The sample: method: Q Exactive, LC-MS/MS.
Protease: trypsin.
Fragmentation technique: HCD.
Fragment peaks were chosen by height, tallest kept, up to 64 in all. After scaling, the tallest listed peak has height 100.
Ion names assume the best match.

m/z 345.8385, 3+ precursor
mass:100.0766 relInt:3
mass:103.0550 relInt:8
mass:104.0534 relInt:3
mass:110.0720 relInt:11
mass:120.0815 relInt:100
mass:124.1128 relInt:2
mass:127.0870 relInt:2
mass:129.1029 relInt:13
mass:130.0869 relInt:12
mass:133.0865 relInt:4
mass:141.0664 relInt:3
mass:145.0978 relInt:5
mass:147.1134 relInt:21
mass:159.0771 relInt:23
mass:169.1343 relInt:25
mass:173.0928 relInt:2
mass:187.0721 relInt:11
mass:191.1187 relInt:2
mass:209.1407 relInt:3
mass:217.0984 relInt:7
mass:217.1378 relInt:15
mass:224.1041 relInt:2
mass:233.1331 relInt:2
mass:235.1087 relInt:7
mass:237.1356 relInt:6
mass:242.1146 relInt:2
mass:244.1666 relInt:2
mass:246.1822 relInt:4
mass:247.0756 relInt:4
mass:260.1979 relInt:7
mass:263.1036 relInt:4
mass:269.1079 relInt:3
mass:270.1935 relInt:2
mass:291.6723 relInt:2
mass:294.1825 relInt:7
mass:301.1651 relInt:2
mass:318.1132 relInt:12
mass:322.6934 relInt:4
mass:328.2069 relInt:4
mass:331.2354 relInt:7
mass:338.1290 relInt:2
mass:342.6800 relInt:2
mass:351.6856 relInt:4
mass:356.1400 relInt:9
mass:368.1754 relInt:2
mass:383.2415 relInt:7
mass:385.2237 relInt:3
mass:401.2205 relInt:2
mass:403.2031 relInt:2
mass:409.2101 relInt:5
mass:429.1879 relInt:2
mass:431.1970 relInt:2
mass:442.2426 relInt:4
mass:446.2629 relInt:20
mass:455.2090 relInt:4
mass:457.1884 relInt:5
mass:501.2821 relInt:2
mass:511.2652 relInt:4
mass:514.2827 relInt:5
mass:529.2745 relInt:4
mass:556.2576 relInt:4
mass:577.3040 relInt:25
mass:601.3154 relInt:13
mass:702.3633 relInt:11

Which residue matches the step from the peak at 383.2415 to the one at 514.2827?
It works out to 131.0412, which fits methionine (M) (residue mass 131.0405).

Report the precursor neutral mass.
1034.494 Da, from (m/z − 1.00728) × 3.

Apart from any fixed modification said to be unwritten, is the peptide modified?
Nope.

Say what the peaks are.
120.0815,imm F
159.0771,internal-DA-CO
147.1134,y1
601.3154,y5
129.1029,y1-H2O
130.0869,y1-NH3
110.0720,imm H
702.3633,y6
187.0721,internal-DA
356.1400,internal-SMH
235.1087,a2
383.2415,y3
237.1356,internal-HV
514.2827,y4
457.1884,internal-TSMH
145.0978,internal-AT-CO
246.1822,y2
263.1036,b2
351.6856,y6(2+)
455.2090,internal-SMHV
104.0534,imm M
209.1407,internal-HV-CO
269.1079,internal-MH
173.0928,internal-AT
338.1290,internal-SMH-H2O
368.1754,internal-MHV
301.1651,y5(2+)
342.6800,y6-H2O(2+)

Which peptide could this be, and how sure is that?
- FDATSMHVK (99%)
Looks chimeric with: RLDGSVDFK [z=3] - b2 270.1935, y2 294.1825, b3 385.2237, y3 409.2101, b4 442.2426, b5 529.2745